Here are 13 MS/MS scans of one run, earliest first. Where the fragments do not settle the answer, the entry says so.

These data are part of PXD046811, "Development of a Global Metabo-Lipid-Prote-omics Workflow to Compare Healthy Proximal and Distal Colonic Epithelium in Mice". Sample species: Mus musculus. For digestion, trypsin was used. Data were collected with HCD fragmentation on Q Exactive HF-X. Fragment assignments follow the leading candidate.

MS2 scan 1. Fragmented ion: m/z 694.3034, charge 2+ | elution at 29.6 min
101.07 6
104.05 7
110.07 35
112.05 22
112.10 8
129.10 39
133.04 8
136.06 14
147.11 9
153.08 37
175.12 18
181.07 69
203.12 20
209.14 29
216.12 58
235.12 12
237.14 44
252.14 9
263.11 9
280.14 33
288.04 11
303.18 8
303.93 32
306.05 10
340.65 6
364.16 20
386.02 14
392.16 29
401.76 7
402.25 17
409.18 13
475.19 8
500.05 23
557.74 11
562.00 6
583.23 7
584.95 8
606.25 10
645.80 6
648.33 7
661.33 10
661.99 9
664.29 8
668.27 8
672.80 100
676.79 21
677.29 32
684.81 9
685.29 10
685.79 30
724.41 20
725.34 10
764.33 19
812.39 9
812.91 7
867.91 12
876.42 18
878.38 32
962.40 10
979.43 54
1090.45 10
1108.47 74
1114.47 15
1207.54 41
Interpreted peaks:
y9 1108.47
b1 181.07
y8 979.43
y10 1207.54
a1 153.08
Imm-H 110.07
b2 280.14
y7 878.38
prec-NH3++ 685.79
y6 764.33
y1 175.12
y3 402.25
b3 409.18
y8-NH3 962.40
y9-H2O 1090.45
a2 252.14
Imm-C(cam) 133.04
y2 303.18
Imm-Q 101.07
First choice: [Carbamyl]-HVETNSC[Carbamidomethyl]DVQR
Confidence: highly likely, 90%
Close rivals: none found
Calculated mass: 1386.5946 Da | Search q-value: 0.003 | From protein: Villin-1 (Vil1, Q62468)

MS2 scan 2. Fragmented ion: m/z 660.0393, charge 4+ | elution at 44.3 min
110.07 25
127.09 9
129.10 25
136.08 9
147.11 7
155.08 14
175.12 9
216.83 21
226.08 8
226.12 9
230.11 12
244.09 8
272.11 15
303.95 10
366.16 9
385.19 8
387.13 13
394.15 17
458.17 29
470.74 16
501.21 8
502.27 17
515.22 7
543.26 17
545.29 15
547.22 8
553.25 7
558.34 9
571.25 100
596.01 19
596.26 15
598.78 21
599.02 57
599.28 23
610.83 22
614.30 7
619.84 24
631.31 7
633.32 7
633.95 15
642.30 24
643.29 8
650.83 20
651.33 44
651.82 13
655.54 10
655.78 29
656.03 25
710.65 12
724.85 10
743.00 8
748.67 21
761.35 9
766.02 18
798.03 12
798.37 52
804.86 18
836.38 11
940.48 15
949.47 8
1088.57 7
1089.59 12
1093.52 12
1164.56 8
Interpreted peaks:
prec-NH3++++ 655.78
Imm-H 110.07
prec-NH3++++ 13C 656.03
y20+++ 748.67
y21++++ 596.01
y14++ 804.86
b3 394.15
y5 502.27
y9++ 470.74
y9 940.48
y17+++ 633.95
y21++++ 13C 596.26
y19+++ 710.65
prec-H2O++++ 655.54
y13++ 724.85
Imm-Y 136.08
y1 175.12
a3 366.16
y7-NH3++ 385.19
b9++ 515.22
First choice: C[Pyro-carbamidomethyl]LHNTEGPHC[Carbamidomethyl]GYC[Carbamidomethyl]KPGFHGQAAR
Confidence: about even, 40%
Close rivals: none found

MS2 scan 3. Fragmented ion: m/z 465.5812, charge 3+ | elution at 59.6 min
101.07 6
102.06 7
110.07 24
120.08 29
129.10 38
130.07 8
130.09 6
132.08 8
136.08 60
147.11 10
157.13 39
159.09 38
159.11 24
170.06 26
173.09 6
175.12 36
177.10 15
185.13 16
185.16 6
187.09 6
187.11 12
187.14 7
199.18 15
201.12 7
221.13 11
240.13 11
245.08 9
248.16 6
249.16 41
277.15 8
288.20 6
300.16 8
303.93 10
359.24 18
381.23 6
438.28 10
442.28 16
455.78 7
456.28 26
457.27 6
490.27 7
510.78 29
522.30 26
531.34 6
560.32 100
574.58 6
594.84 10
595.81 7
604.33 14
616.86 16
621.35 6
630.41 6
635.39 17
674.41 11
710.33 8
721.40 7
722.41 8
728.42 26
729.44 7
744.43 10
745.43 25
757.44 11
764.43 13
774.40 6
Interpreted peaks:
Imm-Y 136.08
Imm-W 159.09
y1 175.12
y4 522.30
y3 359.24
y5 635.39
y10++ 604.33
y6 764.43
y10-NH3++ 595.81
Imm-E 102.06
y2 288.20
First choice: WNSNKELYALR as its M+1 isotope
Confidence: almost certain, 99%
Close rivals: none found
Calculated mass: 1392.7150 Da | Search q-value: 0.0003 | From protein: Proteasome inhibitor PI31 subunit (Psmf1, Q8BHL8)

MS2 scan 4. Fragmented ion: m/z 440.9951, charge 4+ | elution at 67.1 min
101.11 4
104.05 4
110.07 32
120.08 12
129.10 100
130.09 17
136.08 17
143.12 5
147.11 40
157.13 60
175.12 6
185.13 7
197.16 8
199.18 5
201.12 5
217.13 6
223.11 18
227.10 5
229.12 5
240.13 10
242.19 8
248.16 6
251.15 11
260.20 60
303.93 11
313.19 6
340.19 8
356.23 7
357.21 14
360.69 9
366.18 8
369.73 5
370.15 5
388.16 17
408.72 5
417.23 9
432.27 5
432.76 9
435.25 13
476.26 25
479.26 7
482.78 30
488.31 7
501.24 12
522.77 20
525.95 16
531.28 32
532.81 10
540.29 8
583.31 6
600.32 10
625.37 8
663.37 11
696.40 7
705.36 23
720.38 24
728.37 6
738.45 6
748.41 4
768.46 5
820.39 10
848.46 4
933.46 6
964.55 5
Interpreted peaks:
y1-H2O 129.10
a2 157.13
y1 147.11
Imm-H 110.07
y4 476.26
y6 720.38
y1-NH3 130.09
int(SYH) 388.16
Imm-Y 136.08
y13+++ 525.95
Imm-F 120.08
y11++ 663.37
y6++ 360.69
b2 185.13
y2 248.16
int(SYH-H2O) 370.15
Imm-M 104.05
Imm-K 101.11
y7 848.46
First choice: AISYHLVQKPFPMTK as its M+1 isotope
Confidence: almost certain, 99%
Close rivals: none found
Calculated mass: 1758.9491 Da | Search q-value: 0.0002 | From protein: FAST kinase domain-containing protein 4 (Tbrg4, Q91YM4)

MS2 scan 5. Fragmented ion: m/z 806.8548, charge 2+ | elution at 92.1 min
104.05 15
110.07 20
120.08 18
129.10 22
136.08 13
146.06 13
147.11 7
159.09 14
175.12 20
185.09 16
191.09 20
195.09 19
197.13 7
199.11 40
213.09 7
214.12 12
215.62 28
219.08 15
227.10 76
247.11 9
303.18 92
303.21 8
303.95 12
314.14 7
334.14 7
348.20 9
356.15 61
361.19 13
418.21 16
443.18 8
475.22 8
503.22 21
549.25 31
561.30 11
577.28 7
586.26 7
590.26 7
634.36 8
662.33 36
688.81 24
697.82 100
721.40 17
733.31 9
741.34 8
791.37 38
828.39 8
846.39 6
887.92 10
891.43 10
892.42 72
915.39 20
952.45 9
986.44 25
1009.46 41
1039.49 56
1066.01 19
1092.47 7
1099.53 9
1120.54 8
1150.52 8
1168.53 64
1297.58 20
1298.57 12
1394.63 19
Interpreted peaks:
y11++ 697.82
y2 303.18
int(PE) 227.10
y7 892.42
y9 1168.53
int(PEE) 356.15
y8 1039.49
int(PE-CO) 199.11
y6 791.37
y5 662.33
y4 549.25
y11-H2O++ 688.81
int(PEEF) 503.22
a2 191.09
y1 175.12
y10 1297.58
y11 1394.63
Imm-F 120.08
int(SP) 185.09
y3 418.21
Imm-M 104.05
b2 219.08
int(TEIM) 475.22
y9-H2O 1150.52
int(SPE) 314.14
First choice: MSPEEFTEIMN[Deamidated]QR
Confidence: almost certain, 99%
Close rivals: none found
Calculated mass: 1611.6909 Da | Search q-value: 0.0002 | From protein: Hydroxymethylglutaryl-CoA synthase, mitochondrial (Hmgcs2, P54869)

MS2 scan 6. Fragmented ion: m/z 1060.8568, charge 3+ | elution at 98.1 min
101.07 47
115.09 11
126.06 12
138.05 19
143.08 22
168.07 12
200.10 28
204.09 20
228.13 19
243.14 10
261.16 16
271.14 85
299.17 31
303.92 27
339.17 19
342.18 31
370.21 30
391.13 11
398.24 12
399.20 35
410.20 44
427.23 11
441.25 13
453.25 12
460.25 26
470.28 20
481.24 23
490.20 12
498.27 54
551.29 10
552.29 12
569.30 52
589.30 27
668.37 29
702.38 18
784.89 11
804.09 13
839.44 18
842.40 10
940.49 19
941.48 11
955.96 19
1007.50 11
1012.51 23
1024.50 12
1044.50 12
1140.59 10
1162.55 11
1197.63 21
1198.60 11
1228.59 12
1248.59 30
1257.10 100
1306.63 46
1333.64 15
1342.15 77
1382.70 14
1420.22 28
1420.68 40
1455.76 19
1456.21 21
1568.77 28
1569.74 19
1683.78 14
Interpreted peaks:
y23++ 1257.10
b3 271.14
y25++ 1342.15
b6 498.27
b7 569.30
Imm-Q 101.07
y24++ 1306.63
b5 399.20
b4 342.18
int(AGVA) 299.17
y23-NH3++ 1248.59
b8 668.37
int(AQ) 200.10
y15 1568.77
y5 589.30
y4 460.25
b6-NH3 481.24
y19++ 1012.51
b2 143.08
y11 1197.63
y18++ 955.96
int(LN) 228.13
y8 940.49
y6 702.38
y7 839.44
y2 261.16
y25-NH3++ 1333.64
y13 1382.70
y16 1683.78
y22++ 1228.59
int(VGDW[Dioxidation]) 490.20
a2 115.09
y21-NH3++ 1162.55
y15++ 784.89
int(GDW[Dioxidation]) 391.13
y10 1140.59
y16++ 842.40
a3 243.14
b7-H2O 551.29
First choice: AAQAGVAVGDW[Dioxidation]VLNIDGENAGSLTHIEAQNK
Confidence: highly likely, 85%
Close rivals: none found
Calculated mass: 3179.5483 Da | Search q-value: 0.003 | From protein: PDZ and LIM domain protein 7 (Pdlim7, Q3TJD7)

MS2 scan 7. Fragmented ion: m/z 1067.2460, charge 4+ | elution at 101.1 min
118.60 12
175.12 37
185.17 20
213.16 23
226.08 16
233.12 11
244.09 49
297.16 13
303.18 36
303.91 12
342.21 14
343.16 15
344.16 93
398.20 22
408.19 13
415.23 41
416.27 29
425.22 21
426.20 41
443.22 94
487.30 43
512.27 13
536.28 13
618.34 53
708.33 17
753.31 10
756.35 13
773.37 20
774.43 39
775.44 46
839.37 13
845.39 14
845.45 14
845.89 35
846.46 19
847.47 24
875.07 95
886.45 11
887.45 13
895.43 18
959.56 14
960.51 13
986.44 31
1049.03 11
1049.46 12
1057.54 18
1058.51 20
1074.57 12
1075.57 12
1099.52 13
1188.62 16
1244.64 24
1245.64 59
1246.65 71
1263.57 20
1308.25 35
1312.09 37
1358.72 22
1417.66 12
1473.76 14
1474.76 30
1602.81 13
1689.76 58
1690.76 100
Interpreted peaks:
y21+++ 875.07
b2 244.09
y1 175.12
y21++ 1312.09
y33+++ 1308.25
y20++ 1263.57
b2-H2O 226.08
b3 343.16
b14-H2O++ 756.35
b7-H2O 753.31
First choice: ENVPEDSRPSTGYPLPPQIFNEC[Carbamidomethyl]QYRGDYDAFFEAR as its M+1 isotope
Confidence: about even, 60%
Close rivals: none found

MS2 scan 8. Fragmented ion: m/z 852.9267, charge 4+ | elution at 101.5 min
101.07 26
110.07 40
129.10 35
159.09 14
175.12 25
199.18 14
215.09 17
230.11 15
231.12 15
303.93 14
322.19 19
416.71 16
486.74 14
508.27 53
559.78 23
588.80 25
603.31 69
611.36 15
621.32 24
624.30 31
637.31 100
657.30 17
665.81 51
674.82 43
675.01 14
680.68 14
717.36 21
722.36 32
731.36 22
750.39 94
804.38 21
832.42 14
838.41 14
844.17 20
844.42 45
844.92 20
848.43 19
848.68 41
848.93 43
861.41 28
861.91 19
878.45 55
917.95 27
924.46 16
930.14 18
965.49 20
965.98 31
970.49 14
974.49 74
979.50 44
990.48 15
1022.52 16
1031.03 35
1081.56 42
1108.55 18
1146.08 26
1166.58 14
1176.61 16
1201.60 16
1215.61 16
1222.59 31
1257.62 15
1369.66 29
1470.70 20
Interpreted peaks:
y4 637.31
y5 750.39
y15++ 974.49
b5-H2O 603.31
y6 878.45
y3 508.27
b12-H2O++ 665.81
b22+++ 844.42
y7 979.50
b12++ 674.82
prec-NH3++++ 13C 848.93
y17++ 1081.56
prec-NH3++++ 848.68
Imm-H 110.07
y16++ 1031.03
b13-H2O++ 722.36
b11++ 624.30
y15-NH3++ 965.98
y9 1222.59
y10 1369.66
y13++ 861.41
y14++ 917.95
y18++ 1146.08
Imm-Q 101.07
y1 175.12
b5 621.32
b10++ 559.78
b13++ 731.36
y12++ 804.38
y15-H2O++ 965.49
y11 1470.70
prec-H2O++++ 848.43
y2 322.19
y23+++ 930.14
y8 1108.55
a2 215.09
y16-NH3++ 1022.52
b7++ 416.71
y19-NH3++ 1201.60
b21++ 1215.61
b9 990.48
int(TQ) 230.11
b22-NH3++ 1257.62
b18+++ 680.68
b7 832.42
Imm-W 159.09
b9-H2O++ 486.74
First choice: C[Pyro-carbamidomethyl]VIKHPNGTQETILLNHTFNETQIEWFR
Confidence: more likely than not, 70%
Close rivals: none found

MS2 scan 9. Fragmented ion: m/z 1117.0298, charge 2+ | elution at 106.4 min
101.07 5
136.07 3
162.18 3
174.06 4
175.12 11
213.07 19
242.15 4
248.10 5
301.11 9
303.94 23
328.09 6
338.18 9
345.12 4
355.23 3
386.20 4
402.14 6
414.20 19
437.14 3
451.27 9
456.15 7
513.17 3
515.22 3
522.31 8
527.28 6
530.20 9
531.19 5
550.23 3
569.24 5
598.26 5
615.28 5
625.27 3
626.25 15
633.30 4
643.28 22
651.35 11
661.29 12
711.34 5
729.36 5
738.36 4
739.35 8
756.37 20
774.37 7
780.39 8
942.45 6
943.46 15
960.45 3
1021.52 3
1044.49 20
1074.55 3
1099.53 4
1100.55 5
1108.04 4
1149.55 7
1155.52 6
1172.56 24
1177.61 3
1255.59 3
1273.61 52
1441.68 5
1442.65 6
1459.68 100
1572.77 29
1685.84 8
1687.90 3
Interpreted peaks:
y11 1459.68
y10 1273.61
y12 1572.77
y9 1172.56
b6-H2O 643.28
b7-H2O 756.37
y8 1044.49
int(GDQL) 414.20
y7 943.46
b6 661.29
y1 175.12
y5 651.35
y2 338.18
y3 451.27
b5-H2O 530.20
int(GDQ) 301.11
y6 780.39
y13 1685.84
y4 522.31
b7 774.37
y9-NH3 1155.52
y11-NH3 1442.65
b4-H2O 402.14
b8-H2O 942.45
Imm-Q 101.07
y11-H2O 1441.68
b2 248.10
b5-NH3 531.19
int(QL) 242.15
a6 633.30
prec-H2O++ 1108.04
y10-H2O 1255.59
Imm-Y 136.07
b8 960.45
int(QLI) 355.23
First choice: GW[Trp->Kynurenin]GDQLIWTQTYEEALYR
Confidence: highly likely, 90%
Close rivals: none found
Calculated mass: 2232.0487 Da | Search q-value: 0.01 | From protein: Anterior gradient protein 2 homolog (Agr2, O88312)

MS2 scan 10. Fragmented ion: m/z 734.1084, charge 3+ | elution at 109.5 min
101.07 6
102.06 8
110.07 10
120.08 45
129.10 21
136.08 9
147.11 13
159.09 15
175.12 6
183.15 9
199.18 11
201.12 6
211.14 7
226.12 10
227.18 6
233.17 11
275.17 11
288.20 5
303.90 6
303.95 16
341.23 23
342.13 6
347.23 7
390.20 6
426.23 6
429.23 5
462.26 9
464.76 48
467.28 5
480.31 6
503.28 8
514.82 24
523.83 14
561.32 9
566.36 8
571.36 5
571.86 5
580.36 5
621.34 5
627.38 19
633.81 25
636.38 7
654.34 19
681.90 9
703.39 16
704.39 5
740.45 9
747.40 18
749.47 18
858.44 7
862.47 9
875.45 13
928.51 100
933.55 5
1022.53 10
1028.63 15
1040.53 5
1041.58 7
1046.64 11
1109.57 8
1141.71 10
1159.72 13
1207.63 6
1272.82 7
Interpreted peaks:
y8 928.51
y8++ 464.76
b9-H2O++ 514.82
y1-H2O 129.10
int(PQSLLD) 654.34
b6 749.47
y6 703.39
b9-H2O 1028.63
b9++ 523.83
b10 1159.72
y1 147.11
b9 1046.64
a2 199.18
y2 275.17
b10-H2O 1141.71
int(PQ) 226.12
Imm-H 110.07
b13-H2O++ 740.45
int(LP-CO) 183.15
y4 503.28
b5 636.38
y9 1041.58
b11 1272.82
int(LP) 211.14
int(LS) 201.12
b8++ 480.31
y3 390.20
int(LPQS) 426.23
Imm-Q 101.07
b2 227.18
b10++ 580.36
b10-H2O++ 571.36
b10-NH3++ 571.86
First choice: IIK[Carbamyl]THLPLSLLPQSLLDQK
Confidence: highly likely, 85%
Close rivals: none found
Calculated mass: 2199.2991 Da | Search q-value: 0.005

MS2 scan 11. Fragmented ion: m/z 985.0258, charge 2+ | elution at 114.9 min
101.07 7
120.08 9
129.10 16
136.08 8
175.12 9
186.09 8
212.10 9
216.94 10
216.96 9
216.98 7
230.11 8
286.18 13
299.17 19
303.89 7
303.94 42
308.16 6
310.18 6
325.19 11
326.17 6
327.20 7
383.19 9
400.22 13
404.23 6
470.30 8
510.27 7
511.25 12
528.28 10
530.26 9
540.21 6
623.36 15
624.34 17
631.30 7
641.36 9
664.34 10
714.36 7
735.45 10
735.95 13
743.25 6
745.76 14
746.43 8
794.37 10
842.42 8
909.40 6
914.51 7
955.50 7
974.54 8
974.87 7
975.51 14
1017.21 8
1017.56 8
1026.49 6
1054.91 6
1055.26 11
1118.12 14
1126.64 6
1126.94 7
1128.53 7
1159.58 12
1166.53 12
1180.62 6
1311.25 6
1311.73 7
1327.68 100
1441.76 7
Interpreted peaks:
y11 1327.68
int(LGQ) 299.17
b6-NH3 624.34
b6-H2O 623.36
prec-H2O++ 975.51
b4 400.22
b5-NH3 511.25
y9 1159.58
b3-H2O 325.19
y11++ 664.34
b5 528.28
b4-NH3 383.19
b6 641.36
Imm-F 120.08
b2-H2O 212.10
y1 175.12
Imm-Y 136.08
y6 842.42
b2 230.11
int(GQ) 186.09
y5 714.36
b5-H2O 510.27
y7 955.50
a1 101.07
b11 1126.64
y3 404.23
b3-NH3 326.17
First choice: QTLGQLPAGFIQYFTQR as its M+1 isotope
Confidence: almost certain, 99%
Close rivals: none found
Calculated mass: 1967.0265 Da | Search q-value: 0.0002 | From protein: Serine/threonine-protein kinase/endoribonuclease IRE2 (Ern2, Q9Z2E3)

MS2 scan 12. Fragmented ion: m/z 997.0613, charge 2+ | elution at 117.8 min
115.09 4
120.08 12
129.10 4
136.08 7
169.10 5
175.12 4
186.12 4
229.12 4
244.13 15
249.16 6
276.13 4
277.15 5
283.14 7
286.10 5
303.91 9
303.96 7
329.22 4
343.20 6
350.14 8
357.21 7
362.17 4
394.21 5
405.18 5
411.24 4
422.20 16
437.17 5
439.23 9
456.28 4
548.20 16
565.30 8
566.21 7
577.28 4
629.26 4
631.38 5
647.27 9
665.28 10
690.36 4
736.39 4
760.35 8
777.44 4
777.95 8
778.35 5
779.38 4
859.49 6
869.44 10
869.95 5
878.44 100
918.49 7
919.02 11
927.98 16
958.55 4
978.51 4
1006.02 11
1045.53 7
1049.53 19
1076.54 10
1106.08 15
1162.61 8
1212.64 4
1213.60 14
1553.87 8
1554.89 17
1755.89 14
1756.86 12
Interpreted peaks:
y14 1554.89
b5-NH3 422.20
y17++ 919.02
b5 439.23
y14++ 777.95
y8 859.49
y6 631.38
a2 129.10
y9 958.55
a5 411.24
First choice: VGPANPSLQK[Carbamyl]VLDALNSVK
Confidence: about even, 40%
Close rivals: none found

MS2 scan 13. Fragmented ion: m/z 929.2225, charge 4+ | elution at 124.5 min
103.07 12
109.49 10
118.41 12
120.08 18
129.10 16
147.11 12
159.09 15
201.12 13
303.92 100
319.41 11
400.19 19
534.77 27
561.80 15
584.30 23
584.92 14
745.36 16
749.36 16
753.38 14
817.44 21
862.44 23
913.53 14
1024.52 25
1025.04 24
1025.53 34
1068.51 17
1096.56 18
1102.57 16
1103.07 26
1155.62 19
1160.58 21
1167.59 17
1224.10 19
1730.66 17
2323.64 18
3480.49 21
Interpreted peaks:
b8++ 534.77
b19-NH3++ 1103.07
y20++ 1024.52
b9++ 584.30
y8 862.44
y24++ 1224.10
Imm-F 120.08
b9 1167.59
b8 1068.51
y1-H2O 129.10
y7 749.36
y22++ 1102.57
Imm-W 159.09
y1 147.11
First choice: QLNHFWEIVVQDGVTLITKDEGPGSSITAEEATK as its M+1 isotope
Confidence: about even, 55%
Close rivals: none found